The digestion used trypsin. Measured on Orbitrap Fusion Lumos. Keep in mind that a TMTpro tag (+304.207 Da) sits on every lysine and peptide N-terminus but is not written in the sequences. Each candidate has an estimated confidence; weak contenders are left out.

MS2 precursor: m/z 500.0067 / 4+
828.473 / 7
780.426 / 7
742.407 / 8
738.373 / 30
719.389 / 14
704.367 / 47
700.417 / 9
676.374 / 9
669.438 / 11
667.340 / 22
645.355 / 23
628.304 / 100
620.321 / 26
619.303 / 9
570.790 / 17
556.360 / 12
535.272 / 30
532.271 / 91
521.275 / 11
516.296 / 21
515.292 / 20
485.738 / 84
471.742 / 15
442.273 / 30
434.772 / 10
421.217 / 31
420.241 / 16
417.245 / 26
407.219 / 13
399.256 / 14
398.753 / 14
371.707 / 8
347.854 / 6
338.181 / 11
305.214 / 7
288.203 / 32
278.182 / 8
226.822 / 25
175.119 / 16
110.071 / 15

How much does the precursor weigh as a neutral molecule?
A neutral mass of 1995.998 Da follows from (m/z − 1.00728) × 4.

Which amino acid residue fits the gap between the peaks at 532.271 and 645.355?
The step is 113.084; leucine or isoleucine (L/I) has residue mass 113.084 and matches it.

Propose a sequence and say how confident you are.
1. DFHHEVADPLDEIR 99%

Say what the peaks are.
110.071 immonium H, 175.119 y1, 288.203 y2, 305.214 intact tag, 371.707 y6²⁺, 417.245 y3, 420.241 b1, 421.217 b4²⁺, 485.738 b5²⁺, 532.271 y4, 535.272 b6²⁺, 570.790 b7²⁺, 619.303 b8-H2O²⁺, 628.304 b8²⁺, 645.355 y5, 676.374 a3, 704.367 b3, 742.407 y6

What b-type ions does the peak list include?
b1, b3, b4, b5, b6, b7 and b8.

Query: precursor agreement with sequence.
Calculated m/z: 500.0066; error: +0.1 ppm.

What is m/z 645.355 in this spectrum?
At m/z 645.355: y5, corresponding to the last 5 residues (LDEIR), charge 1+.

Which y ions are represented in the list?
y1, y2, y3, y4, y5 and y6.